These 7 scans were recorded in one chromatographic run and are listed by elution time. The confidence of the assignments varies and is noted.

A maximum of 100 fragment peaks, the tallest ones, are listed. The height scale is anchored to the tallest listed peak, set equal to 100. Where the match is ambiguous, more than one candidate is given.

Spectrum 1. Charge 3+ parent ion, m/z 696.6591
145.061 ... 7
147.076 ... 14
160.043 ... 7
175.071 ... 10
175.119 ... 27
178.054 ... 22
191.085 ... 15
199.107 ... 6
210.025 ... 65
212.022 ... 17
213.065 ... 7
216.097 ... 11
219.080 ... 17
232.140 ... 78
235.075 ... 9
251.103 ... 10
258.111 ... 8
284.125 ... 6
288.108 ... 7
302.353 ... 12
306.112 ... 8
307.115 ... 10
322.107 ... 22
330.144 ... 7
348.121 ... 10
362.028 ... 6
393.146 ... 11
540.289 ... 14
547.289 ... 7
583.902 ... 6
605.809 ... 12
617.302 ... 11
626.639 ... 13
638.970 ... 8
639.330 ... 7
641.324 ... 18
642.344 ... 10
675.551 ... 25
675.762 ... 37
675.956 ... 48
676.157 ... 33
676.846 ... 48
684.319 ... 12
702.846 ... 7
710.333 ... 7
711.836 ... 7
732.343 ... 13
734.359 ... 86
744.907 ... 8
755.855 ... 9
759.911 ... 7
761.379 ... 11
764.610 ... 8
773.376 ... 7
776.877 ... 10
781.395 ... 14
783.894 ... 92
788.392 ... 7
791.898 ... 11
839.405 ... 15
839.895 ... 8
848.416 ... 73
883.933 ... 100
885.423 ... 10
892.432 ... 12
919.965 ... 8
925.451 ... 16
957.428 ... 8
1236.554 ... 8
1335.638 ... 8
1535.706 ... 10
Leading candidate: SSM[Oxidation]AEVDAAMAARPHSIDGR
Certainty: confident, 99%
Modifications: oxidation on M3; Elemental formula: C83H138N28O31S2
Ion assignments: 147.076 = a2 | 175.071 = b2 | 175.119 = y1 | 191.085 = internal-M[Oxidation]A-CO | 219.080 = internal-M[Oxidation]A | 232.140 = y2 | 235.075 = internal-SM[Oxidation] | 258.111 = b3-CH4SO | 306.112 = internal-SM[Oxidation]A | 322.107 = b3 | 330.144 = y3-NH3 | 348.121 = internal-M[Oxidation]AE | 393.146 = b4 | 540.289 = y10++ | 547.289 = y5 | 605.809 = y11++ | 641.324 = y12++ | 676.846 = y13++ | 734.359 = y14++ | 781.395 = y7 | 783.894 = y15++ | 839.405 = y16-H2O++ | 839.895 = y16-NH3++ | 848.416 = y16++ | 883.933 = y17++ | 957.428 = b19++

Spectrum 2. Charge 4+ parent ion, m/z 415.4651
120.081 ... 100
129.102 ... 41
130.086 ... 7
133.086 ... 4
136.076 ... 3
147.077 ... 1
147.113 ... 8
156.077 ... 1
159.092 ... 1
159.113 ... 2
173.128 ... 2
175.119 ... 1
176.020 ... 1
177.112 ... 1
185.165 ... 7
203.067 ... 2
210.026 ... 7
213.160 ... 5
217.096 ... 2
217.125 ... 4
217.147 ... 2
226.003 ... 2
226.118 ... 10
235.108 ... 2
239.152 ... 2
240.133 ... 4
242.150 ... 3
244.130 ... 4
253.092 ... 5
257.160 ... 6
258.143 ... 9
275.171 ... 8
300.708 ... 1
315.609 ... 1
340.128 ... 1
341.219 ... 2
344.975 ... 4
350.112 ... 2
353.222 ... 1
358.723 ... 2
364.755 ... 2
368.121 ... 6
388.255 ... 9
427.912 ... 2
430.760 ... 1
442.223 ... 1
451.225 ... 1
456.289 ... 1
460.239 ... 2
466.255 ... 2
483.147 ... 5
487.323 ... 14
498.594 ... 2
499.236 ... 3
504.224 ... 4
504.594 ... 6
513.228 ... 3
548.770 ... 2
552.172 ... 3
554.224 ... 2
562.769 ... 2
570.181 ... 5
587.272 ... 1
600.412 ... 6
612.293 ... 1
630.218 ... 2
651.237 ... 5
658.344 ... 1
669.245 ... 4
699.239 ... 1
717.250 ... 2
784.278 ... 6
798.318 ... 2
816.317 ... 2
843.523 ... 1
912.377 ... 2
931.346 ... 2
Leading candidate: FDDHDSVDKIVIQK
Certainty: confident, 99%
Modifications: none; Elemental formula: C73H115N19O25
Ion assignments: 120.081 = immonium F | 129.102 = y1-H2O | 130.086 = y1-NH3 | 147.113 = y1 | 185.165 = internal-IV-CO | 203.067 = internal-DS | 213.160 = internal-IV | 235.108 = a2 | 242.150 = internal-IQ | 244.130 = internal-DK | 253.092 = internal-DH | 257.160 = y2-H2O | 258.143 = y2-NH3 | 275.171 = y2 | 300.708 = y5++ | 315.609 = b5++ | 340.128 = internal-HDS | 341.219 = internal-VIQ | 364.755 = y6++ | 368.121 = internal-DDH | 388.255 = y3 | 427.912 = y11+++ | 466.255 = y12+++ | 483.147 = internal-DDHD | 487.323 = y4 | 504.594 = y13+++ | 600.412 = y5 | 630.218 = b5 | 699.239 = b6-H2O | 717.250 = b6 | 798.318 = b7-H2O | 816.317 = b7 | 843.523 = y7 | 931.346 = b8

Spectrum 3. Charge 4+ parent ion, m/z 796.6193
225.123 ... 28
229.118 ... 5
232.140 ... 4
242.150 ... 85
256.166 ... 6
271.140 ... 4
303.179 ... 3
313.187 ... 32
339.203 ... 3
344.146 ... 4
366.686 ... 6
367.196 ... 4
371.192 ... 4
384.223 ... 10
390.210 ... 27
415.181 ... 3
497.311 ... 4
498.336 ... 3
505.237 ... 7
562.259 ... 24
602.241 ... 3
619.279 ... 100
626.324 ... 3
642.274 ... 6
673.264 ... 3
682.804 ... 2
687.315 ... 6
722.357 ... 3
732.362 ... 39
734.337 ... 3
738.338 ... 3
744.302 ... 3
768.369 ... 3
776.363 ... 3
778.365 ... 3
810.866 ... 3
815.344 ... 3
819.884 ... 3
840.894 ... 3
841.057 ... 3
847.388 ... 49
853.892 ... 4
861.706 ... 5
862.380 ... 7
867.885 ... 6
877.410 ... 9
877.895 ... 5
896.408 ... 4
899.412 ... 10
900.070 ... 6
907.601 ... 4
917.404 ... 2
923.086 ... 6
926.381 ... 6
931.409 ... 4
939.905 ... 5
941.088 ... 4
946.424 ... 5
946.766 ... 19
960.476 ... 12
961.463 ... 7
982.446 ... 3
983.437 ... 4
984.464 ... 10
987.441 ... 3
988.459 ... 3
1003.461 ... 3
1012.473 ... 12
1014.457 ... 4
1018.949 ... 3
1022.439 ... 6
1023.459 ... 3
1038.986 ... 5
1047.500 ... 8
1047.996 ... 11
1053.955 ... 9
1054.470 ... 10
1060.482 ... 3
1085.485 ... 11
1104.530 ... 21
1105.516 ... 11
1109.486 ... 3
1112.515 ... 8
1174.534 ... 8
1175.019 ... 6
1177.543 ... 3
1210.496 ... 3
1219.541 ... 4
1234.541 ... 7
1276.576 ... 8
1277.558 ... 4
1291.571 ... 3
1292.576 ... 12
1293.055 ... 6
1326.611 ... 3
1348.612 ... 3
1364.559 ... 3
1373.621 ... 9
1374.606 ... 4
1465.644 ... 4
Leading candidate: LQAALDDEEAGGRPAM[Carbamidomethyl]EPGNGSLDLGGDSAGR
Certainty: unlikely, 20%
Could also be: LQAALD[Carbamidomethyl]DEEAGGRPAMEPGNGSLDLGGDSAGR [unlikely, 15%]; LQAALDD[Carbamidomethyl]EEAGGRPAMEPGNGSLDLGGDSAGR [unlikely, 15%]; LQAALDDE[Carbamidomethyl]EAGGRPAMEPGNGSLDLGGDSAGR [unlikely, 10%]
Ion assignments (first sequence): 225.123 = b2-NH3 | 229.118 = internal-LD | 232.140 = y2 | 242.150 = b2 | 256.166 = internal-AAL | 271.140 = internal-QAA | 303.179 = y3 | 313.187 = b3 | 344.146 = internal-LDD | 366.686 = y8++ | 367.196 = b4-NH3 | 371.192 = internal-AALD | 384.223 = b4 | 390.210 = y4 | 415.181 = internal-ALDD | 497.311 = b5 | 505.237 = y5 | 562.259 = y6 | 619.279 = y7 | 732.362 = y8 | 847.388 = y9 | 946.424 = b18-NH3++ | 960.476 = y10 | 1047.500 = y11 | 1060.482 = b21-NH3++ | 1104.530 = y12 | 1112.515 = b22++ | 1277.558 = y26-H2O++ | 1326.611 = b13

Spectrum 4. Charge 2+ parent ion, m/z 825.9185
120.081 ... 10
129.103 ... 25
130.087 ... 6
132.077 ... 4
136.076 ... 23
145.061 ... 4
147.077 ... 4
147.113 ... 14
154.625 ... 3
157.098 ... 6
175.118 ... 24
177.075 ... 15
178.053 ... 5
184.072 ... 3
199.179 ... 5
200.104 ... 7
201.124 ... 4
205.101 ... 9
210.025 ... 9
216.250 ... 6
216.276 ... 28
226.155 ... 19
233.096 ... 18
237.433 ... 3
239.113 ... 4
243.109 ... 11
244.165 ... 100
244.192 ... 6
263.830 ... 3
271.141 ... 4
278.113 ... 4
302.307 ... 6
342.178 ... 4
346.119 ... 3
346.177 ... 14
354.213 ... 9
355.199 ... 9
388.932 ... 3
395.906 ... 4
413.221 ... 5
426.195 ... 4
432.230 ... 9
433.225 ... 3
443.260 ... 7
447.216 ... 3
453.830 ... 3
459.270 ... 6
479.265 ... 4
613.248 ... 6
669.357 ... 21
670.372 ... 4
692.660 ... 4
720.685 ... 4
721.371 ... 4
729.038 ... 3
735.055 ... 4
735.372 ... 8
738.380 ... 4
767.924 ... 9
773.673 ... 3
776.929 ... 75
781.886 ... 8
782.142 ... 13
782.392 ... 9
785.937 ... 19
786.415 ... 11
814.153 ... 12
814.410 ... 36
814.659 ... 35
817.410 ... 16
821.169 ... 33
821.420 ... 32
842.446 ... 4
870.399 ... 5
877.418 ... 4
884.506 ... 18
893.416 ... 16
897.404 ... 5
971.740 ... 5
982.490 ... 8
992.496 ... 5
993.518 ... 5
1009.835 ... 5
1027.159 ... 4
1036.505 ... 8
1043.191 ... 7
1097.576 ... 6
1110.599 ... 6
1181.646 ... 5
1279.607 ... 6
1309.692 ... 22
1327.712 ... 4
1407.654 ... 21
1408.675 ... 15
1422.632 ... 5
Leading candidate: TMLLLSRS[Phospho]PEAQPK
Certainty: likely, 75%
Could also be: TMLLLS[Phospho]RSPEAQPK [unlikely, 25%]
Ion assignments (first sequence): 129.103 = y1-H2O | 130.087 = y1-NH3 | 147.113 = y1 | 205.101 = a2 | 226.155 = y2-H2O | 233.096 = b2 | 244.165 = y2 | 346.177 = b3 | 354.213 = y3-H2O | 355.199 = y3-NH3 | 426.195 = internal-PEAQ | 443.260 = y4 | 459.270 = b4 | 669.357 = y6 | 738.380 = y7-H3PO4 | 776.929 = precursor-H3PO4++ | 817.410 = precursor-NH3++ | 884.506 = b8-H3PO4 | 982.490 = b8 | 1110.599 = b10-H3PO4 | 1181.646 = b11-H3PO4 | 1279.607 = b11 | 1309.692 = b12-H3PO4 | 1407.654 = b12

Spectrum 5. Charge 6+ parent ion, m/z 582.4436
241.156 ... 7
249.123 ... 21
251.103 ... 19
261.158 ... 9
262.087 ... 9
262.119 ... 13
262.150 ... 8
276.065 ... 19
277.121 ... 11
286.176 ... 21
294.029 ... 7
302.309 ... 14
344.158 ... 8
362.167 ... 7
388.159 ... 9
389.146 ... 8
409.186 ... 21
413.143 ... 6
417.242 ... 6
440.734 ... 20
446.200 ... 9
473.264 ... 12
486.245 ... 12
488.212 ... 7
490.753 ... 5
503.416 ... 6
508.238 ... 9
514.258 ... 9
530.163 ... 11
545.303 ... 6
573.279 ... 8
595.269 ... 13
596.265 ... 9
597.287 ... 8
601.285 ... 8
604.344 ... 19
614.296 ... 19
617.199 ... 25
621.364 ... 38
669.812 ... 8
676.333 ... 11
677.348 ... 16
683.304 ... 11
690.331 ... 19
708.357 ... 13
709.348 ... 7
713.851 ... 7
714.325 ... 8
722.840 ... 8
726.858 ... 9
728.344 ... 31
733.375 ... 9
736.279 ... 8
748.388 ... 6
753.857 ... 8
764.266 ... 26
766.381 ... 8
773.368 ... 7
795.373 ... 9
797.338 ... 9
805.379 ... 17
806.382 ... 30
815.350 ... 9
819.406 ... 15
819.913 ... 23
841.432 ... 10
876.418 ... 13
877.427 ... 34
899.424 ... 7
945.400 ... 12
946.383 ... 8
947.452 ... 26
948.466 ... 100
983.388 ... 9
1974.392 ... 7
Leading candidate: GYPHLC[Carbamidomethyl]SIC[Carbamidomethyl]DLPVHSNKEWSQHINGASHSR via the M+3 peak
Certainty: probable, 85%
Could also be: GYPHLC[Carbamidomethyl]SIC[Carbamidomethyl]DLPVHSN[Deamidated]KEWSQHINGASHSR via the M+2 peak [unlikely, 5%]
Modifications: carbamidomethylation on C6 and carbamidomethylation on C9; Elemental formula: C149H224N48O46S2
Ion assignments (first sequence): 262.150 = y2 | 486.245 = y4 | 597.287 = y11++ | 614.296 = y6 | 690.331 = y12++ | 728.344 = y7 | 797.338 = b7-H2O | 815.350 = b7 | 841.432 = y8

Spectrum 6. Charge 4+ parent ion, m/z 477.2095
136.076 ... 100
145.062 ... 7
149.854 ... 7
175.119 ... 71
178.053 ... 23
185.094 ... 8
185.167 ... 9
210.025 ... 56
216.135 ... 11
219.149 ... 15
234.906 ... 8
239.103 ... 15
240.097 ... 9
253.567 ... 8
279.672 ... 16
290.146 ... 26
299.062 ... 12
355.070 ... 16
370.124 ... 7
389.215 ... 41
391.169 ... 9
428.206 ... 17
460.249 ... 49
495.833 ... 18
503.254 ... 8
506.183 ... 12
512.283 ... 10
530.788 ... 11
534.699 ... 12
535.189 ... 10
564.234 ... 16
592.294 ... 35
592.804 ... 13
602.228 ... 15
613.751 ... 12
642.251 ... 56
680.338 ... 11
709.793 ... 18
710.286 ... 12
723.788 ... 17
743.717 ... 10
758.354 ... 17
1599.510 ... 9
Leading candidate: SKPGAAMVEMADGYAVDR with a calcium ion in place of two protons (+37.947 Da) (unlocalised)
Certainty: possible, 40%
Ion assignments: 136.076 = immonium Y | 175.119 = y1 | 216.135 = b2 | 290.146 = y2 | 389.215 = y3 | 460.249 = y4 | 512.283 = b6 | 613.751 = b12++ | 642.251 = b13++ | 680.338 = y6 | 723.788 = b14++

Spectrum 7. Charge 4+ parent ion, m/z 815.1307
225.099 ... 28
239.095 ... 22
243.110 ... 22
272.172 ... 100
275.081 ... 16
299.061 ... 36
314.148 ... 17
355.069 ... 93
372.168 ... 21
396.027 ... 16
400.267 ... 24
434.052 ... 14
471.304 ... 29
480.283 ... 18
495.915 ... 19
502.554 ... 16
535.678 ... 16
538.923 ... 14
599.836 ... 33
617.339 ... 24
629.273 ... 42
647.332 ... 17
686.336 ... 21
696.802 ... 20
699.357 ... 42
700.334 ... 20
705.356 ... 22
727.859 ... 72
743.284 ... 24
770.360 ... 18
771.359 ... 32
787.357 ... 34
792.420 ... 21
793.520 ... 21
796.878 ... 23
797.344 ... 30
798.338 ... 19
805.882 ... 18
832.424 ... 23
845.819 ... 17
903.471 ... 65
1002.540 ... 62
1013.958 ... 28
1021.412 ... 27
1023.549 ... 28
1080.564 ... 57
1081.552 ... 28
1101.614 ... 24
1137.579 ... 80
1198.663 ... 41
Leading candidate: SKDKNQC[Carbamidomethyl]C[Carbamidomethyl]PIC[Carbamidomethyl]NMTFSSPVVAQSHYLGK via the M+1 peak
Certainty: probable, 85%
Modifications: carbamidomethylation on C7, carbamidomethylation on C8 and carbamidomethylation on C11; Elemental formula: C137H218N40O44S4
Ion assignments: 480.283 = y4 | 502.554 = b12+++ | 599.836 = y11++ | 617.339 = y5 | 832.424 = y7 | 903.471 = y8 | 1002.540 = y9 | 1021.412 = b8 | 1101.614 = y10 | 1198.663 = y11

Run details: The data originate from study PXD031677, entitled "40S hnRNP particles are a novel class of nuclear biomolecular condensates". The specimen is from Homo sapiens. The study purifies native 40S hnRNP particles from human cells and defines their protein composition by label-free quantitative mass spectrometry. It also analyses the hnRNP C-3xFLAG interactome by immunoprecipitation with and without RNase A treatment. Digest: trypsin.